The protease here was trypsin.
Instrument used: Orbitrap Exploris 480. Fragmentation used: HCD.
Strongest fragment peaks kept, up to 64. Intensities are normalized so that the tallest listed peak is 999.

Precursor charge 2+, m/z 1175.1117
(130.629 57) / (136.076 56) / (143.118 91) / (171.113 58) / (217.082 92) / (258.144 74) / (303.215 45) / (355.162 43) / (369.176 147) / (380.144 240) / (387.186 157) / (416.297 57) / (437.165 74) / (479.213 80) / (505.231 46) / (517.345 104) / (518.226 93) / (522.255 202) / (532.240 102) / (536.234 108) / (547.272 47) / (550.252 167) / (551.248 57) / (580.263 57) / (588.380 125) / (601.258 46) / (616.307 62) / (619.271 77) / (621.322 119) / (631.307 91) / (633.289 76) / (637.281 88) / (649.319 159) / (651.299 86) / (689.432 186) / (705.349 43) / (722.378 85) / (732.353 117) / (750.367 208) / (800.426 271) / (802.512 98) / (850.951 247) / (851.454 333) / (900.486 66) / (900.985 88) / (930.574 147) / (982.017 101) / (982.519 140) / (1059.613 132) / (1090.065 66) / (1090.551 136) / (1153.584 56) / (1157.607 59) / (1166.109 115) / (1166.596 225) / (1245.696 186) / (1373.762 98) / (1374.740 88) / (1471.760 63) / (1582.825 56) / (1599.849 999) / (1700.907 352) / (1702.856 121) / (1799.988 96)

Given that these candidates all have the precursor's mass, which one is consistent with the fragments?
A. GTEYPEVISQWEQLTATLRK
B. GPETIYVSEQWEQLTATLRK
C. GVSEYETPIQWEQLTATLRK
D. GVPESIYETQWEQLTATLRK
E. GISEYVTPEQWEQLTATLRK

E, namely GISEYVTPEQWEQLTATLRK. The b and y ions that match come to 10 for A, 10 for B, 11 for C, 10 for D and 23 for E.

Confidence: 0.99
Ions assigned: 136.08 [imm(Y)]; 143.12 [a2]; 171.11 [b2]; 217.08 [int SE]; 258.14 [b3]; 303.22 [y2]; 355.16 [int PEQ]; 369.18 [b4-H2O]; 380.14 [int SEY]; 387.19 [b4]; 416.30 [y3]; 479.21 [int SEYV]; 517.35 [y4]; 522.26 [a5]; 532.24 [b5-H2O]; 550.25 [b5]; 588.38 [y5]; 621.32 [a6]; 631.31 [b6-H2O]; 649.32 [b6]; 689.43 [y6]; 732.35 [b7-H2O]; 750.37 [b7]; 800.43 [y13^2]; 802.51 [y7]; 850.95 [y14^2]; 851.45 [y14^2 isotope]; 900.49 [y15^2]; 900.99 [y15^2 isotope]; 930.57 [y8]; 982.02 [y16^2]; 982.52 [y16^2 isotope]; 1059.61 [y9]; 1090.07 [y18^2]; 1166.11 [precursor-H2O^2]; 1166.60 [precursor-NH3^2]; 1245.70 [y10]; 1373.76 [y11]; 1582.83 [y13-NH3]; 1599.85 [y13]; 1700.91 [y14]